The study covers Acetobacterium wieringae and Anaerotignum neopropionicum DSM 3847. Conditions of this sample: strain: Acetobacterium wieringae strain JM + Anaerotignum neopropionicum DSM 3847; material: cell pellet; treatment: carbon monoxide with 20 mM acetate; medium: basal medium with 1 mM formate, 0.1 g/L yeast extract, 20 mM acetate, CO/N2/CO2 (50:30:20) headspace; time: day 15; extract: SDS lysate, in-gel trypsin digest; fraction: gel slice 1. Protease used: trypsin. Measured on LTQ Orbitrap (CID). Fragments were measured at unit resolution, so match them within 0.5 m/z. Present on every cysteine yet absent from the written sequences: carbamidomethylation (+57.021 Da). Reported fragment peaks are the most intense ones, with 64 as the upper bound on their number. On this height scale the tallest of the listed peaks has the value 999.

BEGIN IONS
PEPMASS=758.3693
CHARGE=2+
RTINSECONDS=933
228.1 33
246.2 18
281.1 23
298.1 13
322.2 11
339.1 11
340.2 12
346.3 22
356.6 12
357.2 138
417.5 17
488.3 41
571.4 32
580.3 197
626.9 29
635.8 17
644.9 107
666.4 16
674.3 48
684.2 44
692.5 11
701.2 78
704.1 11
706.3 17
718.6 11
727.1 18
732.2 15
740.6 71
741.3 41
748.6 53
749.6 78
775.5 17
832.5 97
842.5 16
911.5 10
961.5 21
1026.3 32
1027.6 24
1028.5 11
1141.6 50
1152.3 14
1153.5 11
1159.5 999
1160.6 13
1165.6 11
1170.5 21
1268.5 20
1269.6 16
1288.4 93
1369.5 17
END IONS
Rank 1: NLEPTEGTGEAAAQK
Match probability: 0.99
Mods: none | Elemental formula: C62H102N18O26 | Precursor error: +1.8 ppm | Matched intensity: 76% | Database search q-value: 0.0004 | Source protein: Stage V sporulation protein D (spoVD_2, A0A136WFL1) | Protein's organism: Anaerotignum neopropionicum | Neutral mass: 1514.724 Da
Marked peaks:
y12 1159.5
y12++ 580.3
b3 357.2
y13++ 644.9
y9 832.5
y13 1288.4
y14++ 701.2
y12-H2O 1141.6
y7 674.3
b6 684.2
b7 741.3
y5 488.3
b2 228.1
y12-H2O++ 571.4
y3 346.3
b12 1170.5
y10 961.5
y12 iso1 1160.6